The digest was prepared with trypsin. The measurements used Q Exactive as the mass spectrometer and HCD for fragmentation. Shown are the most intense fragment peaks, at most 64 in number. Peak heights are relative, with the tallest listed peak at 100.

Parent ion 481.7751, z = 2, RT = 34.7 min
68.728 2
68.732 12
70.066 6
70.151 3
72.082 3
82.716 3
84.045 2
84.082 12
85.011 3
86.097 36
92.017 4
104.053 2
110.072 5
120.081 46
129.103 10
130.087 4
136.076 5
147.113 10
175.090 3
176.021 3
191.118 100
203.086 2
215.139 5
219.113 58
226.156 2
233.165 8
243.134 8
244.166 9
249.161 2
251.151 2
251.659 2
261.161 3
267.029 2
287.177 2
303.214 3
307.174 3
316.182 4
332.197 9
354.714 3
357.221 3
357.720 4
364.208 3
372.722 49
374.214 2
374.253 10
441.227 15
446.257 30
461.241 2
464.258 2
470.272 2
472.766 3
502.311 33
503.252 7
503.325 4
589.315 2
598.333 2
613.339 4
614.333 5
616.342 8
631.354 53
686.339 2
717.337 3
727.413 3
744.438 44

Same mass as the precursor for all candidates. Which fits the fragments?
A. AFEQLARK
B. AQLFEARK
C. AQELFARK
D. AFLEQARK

The answer is D, AFLEQARK. Matched ions (b and y): 7 for A, 4 for B, 5 for C and 13 for D.

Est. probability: 0.99
Assigned peaks: y(1) (147.113), y(2) (303.214), y(3) (374.253), y(4) (502.311), y(4)++ (251.659), y(5) (631.354), y(5)++ (316.182), y(6) (744.438), y(6)++ (372.722), y(7)++ (446.257), b(2) (219.113), b(3) (332.197), b(4) (461.241), y(1)-H2O (129.103), y(1)-NH3 (130.087), y(3)-NH3 (357.221), y(5)-H2O (613.339), y(5)-NH3 (614.333), y(5)-H2O++ (307.174), y(6)-NH3 (727.413), y(6)-NH3++ (364.208), a(2) (191.118), p-H2O++ (472.766), LE-CO internal (215.139), FL-CO internal (233.165), LE internal (243.134), FL internal (261.161), E-H2O immonium (84.045), K-NH3 immonium (84.082), L/I immonium (86.097), F immonium (120.081)